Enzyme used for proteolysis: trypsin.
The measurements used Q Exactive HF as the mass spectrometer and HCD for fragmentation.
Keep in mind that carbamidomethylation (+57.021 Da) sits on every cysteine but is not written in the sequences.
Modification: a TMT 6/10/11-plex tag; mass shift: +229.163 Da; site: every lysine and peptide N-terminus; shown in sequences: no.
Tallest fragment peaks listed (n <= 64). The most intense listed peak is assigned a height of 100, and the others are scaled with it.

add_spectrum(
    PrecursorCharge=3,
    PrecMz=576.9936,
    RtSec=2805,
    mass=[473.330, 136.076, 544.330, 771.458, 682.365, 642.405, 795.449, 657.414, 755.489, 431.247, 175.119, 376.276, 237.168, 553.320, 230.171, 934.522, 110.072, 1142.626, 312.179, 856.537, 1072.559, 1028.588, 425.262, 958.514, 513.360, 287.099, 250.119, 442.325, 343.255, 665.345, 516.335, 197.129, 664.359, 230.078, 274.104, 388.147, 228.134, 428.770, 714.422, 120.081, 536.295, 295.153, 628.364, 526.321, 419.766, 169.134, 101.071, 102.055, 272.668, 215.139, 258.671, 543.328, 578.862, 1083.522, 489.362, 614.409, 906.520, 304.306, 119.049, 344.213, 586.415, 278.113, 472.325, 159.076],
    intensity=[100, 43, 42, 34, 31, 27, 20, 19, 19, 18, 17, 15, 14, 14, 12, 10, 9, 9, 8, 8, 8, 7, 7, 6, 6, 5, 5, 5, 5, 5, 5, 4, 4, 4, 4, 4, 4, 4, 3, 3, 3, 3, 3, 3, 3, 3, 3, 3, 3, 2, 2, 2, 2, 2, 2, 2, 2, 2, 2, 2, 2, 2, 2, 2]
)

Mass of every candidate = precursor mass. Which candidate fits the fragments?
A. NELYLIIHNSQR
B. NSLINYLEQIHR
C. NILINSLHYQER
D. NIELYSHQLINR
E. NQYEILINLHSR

B (NSLINYLEQIHR).

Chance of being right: 0.99
Peak assignments: y1 175.119, y2 312.179, y3 425.262, y4 553.320, y5 682.365, y6 795.449, y7 958.514, y8 1072.559, b1 344.213, b2 431.247, b3 544.330, b4 657.414, b5 771.458, b6 934.522, y2-NH3 295.153, y4-NH3 536.295, y5-H2O 664.359, y5-NH3 665.345, b3-H2O 526.321, a3 516.335, IN internal 228.134, NY-CO internal 250.119, NY internal 278.113, immonium Q 101.071, immonium E 102.055, immonium H 110.072, immonium Y 136.076, tag ion 230.171